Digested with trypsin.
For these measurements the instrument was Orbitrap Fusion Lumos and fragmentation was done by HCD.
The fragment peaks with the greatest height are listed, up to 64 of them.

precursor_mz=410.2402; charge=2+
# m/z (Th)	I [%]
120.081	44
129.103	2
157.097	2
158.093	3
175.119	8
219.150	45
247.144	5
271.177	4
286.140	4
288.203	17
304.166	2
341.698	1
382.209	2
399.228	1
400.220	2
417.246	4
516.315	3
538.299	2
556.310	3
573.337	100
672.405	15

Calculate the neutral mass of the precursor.
Taking the proton mass 1.00728 off the m/z and then multiplying by 2 gives 818.466 Da.

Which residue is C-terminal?
Arginine (R)

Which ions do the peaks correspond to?
175.119: y1 +R, 288.203: y2 +L, 417.246: y3 +E, 516.315: y4 +V, 573.337: y5 +G, 672.405: y6 +V, 247.144: b2 +FV, 304.166: b3 +G, 158.093: y1-NH3, 271.177: y2-NH3, 400.220: y3-NH3, 556.310: y5-NH3, 219.150: a2, 129.103: int. VG-CO, 157.097: int. VG, 286.140: int. GVE, 120.081: immonium F

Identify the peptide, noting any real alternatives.
FVGVELR (confident)